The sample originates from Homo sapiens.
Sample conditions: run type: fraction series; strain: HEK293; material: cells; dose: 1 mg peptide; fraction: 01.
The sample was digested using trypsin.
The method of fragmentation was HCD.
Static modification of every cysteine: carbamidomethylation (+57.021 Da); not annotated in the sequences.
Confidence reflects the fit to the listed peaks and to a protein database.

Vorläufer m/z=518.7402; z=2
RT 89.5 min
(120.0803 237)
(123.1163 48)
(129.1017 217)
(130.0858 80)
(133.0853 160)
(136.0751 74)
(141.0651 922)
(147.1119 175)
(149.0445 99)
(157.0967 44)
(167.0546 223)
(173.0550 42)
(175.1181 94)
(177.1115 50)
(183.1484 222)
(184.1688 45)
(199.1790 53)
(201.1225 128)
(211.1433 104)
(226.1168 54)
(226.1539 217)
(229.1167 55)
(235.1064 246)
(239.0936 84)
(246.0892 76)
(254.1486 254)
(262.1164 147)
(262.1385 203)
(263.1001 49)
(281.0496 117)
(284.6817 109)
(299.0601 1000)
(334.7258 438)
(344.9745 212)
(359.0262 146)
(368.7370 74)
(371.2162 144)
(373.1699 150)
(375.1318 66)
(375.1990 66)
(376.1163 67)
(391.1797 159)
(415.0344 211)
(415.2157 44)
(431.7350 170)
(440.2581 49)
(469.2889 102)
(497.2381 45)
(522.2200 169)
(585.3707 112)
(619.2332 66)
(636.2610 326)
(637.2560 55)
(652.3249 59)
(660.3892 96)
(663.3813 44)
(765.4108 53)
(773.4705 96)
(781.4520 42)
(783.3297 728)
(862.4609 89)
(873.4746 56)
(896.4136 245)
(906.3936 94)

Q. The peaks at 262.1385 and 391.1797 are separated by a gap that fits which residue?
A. Subtraction gives 129.0412, which matches the residue mass of glutamate (E) (129.0426).

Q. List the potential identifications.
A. [+43.0058]-PLFNMEDK
Match confidence: secure, 99%

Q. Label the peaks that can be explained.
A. 120.0803 [imm(F)]; 129.1017 [y1-H2O]; 130.0858 [y1-NH3]; 141.0651 [b1]; 147.1119 [y1]; 226.1539 [a2]; 254.1486 [b2]; 262.1385 [y2]; 373.1699 [y3-H2O]; 375.1318 [int. NME]; 375.1990 [int. LFN]; 376.1163 [int. MED]; 391.1797 [y3]; 522.2200 [y4]; 619.2332 [y5-NH3]; 636.2610 [y5]; 783.3297 [y6]; 896.4136 [y7]

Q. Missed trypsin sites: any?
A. Missed cleavages: none.

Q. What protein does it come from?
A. Bleomycin hydrolase (BLMH, Q13867), residues 260 to 267.

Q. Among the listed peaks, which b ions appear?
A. b1 and b2.

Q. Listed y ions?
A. y1, y2, y3, y4, y5, y6 and y7.